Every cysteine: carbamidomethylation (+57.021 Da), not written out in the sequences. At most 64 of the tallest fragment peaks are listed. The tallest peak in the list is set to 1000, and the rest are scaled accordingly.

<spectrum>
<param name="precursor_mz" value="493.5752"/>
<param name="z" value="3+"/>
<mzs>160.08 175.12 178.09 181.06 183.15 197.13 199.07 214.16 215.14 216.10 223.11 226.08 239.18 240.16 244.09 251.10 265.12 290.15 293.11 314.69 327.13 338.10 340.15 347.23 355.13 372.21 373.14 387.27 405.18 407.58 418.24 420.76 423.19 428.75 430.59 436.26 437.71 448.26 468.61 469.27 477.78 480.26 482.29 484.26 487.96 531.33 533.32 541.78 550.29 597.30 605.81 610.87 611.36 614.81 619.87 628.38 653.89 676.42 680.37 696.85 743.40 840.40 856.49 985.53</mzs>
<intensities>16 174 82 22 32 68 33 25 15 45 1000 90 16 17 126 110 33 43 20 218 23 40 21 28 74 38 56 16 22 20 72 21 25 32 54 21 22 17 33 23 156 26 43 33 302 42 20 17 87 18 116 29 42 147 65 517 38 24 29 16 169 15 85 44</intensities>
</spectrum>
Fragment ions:
y1 +R 175.12
y2 +N[Deamidated] 290.15
y3 +K 418.24
y4 +L 531.33
y5 +P 628.38
y5^2 314.69
y6 +D 743.40
y6^2 372.21
y7 +L 856.49
y7^2 428.75
y8 +E 985.53
y9^2 +N 550.29
y10^2 +E 614.81
b2 +SY 251.10
y5-17 611.36
y8-18^2 484.26
y9-17^2 541.78
y10-18^2 605.81
a2 223.11
int EN-28 216.10
int EN-18 226.08
int EN 244.09
int YE-28 265.12
int YE 293.11
int ENE-18 355.13
int ENE 373.14
Top candidate: SYENELDPLKN[Deamidated]R 99%
Elemental formula: C63H99N17O24 | Precursor mass error: -0.8 ppm | Matched intensity: 70% | Backbone bonds with an ion: 10 of 11 | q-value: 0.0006 | Protein match: DNA repair protein RAD50 (RAD50, Q92878) | Measured neutral mass: 1477.704 Da | Order taken from the database: S1-Y2

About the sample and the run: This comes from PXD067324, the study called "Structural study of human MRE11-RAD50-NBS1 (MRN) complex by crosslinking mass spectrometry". Organism(s): Homo sapiens. Sample conditions: material: purified recombinant MRN complex with ATM and DNA; strain: Expi293F (expression host); treatment: BS3 crosslinking with 80 bp dsDNA, ATP and ATM; extract: in-gel trypsin digest. Peptides were generated by digestion with trypsin. The experiment used Orbitrap Exploris 480 as its mass spectrometer. Fragment peaks have been charge-reduced to 1+ wherever their charge could be determined.